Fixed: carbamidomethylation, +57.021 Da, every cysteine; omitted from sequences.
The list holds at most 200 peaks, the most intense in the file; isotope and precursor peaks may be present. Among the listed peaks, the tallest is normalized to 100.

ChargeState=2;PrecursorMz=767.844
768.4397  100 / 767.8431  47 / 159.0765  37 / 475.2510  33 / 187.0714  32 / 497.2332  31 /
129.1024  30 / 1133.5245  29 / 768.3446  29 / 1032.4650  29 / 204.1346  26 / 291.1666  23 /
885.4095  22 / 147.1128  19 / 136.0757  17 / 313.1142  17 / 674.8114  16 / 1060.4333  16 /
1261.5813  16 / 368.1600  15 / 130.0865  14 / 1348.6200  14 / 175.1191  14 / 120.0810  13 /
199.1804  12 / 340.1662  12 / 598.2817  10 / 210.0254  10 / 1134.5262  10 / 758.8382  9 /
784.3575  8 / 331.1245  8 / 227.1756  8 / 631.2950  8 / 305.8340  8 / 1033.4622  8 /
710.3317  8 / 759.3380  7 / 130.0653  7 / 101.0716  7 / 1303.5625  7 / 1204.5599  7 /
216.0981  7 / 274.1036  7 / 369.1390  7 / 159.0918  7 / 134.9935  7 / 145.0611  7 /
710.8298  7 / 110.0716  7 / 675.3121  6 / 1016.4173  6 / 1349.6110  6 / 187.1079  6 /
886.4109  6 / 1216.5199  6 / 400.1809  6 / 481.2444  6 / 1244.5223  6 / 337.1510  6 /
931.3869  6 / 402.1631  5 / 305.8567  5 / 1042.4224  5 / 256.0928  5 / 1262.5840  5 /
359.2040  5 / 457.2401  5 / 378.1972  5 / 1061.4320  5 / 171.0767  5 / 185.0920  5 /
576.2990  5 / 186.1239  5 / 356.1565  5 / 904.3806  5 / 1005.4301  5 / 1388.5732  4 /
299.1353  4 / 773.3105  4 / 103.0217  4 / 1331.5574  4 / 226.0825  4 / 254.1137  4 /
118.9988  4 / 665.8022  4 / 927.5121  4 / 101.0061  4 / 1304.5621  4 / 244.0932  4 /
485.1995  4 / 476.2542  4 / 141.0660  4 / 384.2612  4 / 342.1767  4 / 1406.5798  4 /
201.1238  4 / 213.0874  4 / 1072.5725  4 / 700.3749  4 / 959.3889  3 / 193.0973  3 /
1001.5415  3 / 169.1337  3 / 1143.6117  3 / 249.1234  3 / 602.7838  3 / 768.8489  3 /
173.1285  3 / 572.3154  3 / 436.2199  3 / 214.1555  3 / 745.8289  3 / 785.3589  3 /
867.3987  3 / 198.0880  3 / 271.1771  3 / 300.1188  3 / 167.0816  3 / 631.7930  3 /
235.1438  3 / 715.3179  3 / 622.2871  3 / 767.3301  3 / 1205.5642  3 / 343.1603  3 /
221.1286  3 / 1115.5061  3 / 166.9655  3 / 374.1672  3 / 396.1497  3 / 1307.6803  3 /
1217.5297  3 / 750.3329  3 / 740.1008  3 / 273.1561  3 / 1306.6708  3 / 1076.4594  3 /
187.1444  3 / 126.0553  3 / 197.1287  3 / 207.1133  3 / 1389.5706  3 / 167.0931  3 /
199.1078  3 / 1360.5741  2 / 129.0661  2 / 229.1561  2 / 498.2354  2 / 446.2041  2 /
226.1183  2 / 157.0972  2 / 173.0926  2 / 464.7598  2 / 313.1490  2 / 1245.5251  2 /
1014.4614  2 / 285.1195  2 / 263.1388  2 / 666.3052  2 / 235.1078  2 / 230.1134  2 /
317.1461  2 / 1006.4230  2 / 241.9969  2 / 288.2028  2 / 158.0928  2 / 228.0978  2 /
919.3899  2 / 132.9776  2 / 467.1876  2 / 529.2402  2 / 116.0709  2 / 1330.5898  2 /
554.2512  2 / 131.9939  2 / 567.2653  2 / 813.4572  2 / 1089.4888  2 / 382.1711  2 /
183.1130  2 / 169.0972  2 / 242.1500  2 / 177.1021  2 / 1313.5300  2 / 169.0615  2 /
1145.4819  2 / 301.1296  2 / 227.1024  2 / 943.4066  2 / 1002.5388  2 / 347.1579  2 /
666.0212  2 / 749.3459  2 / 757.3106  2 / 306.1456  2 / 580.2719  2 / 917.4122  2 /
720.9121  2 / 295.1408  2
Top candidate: none found
Measured neutral mass: 1533.673 Da

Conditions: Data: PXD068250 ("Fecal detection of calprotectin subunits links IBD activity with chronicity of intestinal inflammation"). This one is from Homo sapiens. Protease used: trypsin. Spectra were recorded on Orbitrap Eclipse using HCD fragmentation.